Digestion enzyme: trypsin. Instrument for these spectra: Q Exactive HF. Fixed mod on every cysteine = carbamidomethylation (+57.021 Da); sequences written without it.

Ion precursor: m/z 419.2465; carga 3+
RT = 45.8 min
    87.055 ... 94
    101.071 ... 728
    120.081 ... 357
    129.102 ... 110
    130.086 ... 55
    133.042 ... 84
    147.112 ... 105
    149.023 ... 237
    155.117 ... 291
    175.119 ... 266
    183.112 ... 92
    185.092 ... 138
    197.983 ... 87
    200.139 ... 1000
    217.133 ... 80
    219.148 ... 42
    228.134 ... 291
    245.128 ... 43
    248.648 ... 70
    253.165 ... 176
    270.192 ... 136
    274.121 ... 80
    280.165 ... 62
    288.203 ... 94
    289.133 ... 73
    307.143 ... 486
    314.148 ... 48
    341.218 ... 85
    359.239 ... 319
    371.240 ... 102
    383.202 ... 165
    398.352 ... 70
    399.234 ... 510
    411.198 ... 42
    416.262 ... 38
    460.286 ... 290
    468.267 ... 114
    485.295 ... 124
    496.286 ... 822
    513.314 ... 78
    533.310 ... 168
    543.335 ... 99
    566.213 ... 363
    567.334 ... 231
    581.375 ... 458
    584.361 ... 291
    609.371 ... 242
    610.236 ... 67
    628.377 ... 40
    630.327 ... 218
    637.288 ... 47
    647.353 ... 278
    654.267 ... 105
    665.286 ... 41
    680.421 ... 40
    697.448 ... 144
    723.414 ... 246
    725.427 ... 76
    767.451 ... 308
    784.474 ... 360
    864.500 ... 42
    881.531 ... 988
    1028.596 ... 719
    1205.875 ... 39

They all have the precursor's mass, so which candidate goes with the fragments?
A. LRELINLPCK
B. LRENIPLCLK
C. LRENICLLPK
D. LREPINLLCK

(D)
The counts of b and y ions that match are 4 for A, 5 for B, 3 for C and 10 for D.

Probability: 90%
Peak assignments: 147.112: y1; 307.143: y2; 533.310: y4; 647.353: y5; 270.192: b2; 399.234: b3; 496.286: b4; 248.648: b4 2+; 609.371: b5; 723.414: b6; 129.102: y1-H2O; 130.086: y1-NH3; 289.133: y2-H2O; 630.327: y5-NH3; 253.165: b2-NH3; 371.240: a3; 581.375: a5; 341.218: internal-INL; 383.202: internal-REP; 87.055: imm. N; 133.042: imm. C(cam)